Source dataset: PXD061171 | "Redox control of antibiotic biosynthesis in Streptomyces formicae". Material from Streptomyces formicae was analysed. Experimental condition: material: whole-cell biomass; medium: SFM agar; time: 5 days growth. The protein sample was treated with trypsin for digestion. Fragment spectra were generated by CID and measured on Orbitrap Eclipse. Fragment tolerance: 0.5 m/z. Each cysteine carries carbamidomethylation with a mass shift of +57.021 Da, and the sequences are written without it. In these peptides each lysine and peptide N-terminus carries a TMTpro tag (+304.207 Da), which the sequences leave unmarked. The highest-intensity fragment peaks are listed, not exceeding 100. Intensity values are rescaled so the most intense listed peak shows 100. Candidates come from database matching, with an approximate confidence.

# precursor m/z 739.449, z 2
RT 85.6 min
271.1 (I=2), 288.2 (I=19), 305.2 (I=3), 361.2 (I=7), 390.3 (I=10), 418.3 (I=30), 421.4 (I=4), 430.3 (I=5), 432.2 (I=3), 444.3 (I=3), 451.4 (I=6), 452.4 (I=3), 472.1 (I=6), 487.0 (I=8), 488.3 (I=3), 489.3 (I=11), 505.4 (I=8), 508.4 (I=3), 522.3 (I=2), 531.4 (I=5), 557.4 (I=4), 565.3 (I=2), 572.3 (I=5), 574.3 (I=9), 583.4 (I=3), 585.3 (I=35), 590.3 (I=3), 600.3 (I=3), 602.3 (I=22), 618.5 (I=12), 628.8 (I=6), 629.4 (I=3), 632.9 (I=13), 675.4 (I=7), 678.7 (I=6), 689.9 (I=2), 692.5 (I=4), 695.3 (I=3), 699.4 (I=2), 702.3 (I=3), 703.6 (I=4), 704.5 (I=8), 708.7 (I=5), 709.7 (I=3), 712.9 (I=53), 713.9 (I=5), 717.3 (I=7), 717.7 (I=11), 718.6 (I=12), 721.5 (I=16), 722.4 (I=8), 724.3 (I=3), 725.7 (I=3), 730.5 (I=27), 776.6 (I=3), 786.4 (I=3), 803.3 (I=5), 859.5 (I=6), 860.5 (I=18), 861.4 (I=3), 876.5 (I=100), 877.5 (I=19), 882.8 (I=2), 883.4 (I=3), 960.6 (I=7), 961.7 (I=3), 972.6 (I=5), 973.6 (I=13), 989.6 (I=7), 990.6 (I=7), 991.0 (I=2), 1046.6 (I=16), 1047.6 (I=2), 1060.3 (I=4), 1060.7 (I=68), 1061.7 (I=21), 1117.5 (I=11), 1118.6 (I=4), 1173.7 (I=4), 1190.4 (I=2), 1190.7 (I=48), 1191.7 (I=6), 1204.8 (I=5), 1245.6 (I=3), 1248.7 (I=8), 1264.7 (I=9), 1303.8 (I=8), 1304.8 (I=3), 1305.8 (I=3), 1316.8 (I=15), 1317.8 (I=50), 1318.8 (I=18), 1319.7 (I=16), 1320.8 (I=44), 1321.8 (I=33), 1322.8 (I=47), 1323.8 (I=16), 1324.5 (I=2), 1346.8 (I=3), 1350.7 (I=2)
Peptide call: ISLGTTIAELR
Confidence in the match: 99%
Elemental formula: C59[13C]7H117N15[15N]2O20; Calculated monoisotopic mass: 1476.8836 Da; Matched intensity: 27%; Protein match: Carbamoyl phosphate synthase large chain (carB, A0A291Q485); Position in protein: 871-881; Organism: Streptomyces formicae; Precursor neutral mass: 1476.883 Da; Residues the ladder does not order: T6-I7, A8-E9
Fragment annotation: 288.2 y2, 390.3 a1, 418.3 b1, 488.3 y4, 505.4 b2, 583.4 y5-H2O, 618.5 b3, 675.4 b4, 730.5 precursor-H2O++, 776.6 b5, 786.4 y7-NH3, 859.5 b6-H2O, 860.5 y8, 861.4 y8 M+1, 972.6 b7-H2O, 973.6 y9, 990.6 b7, 1060.7 y10, 1190.7 b9, 1191.7 b9 M+1, 1303.8 b10, 1304.8 b10 M+1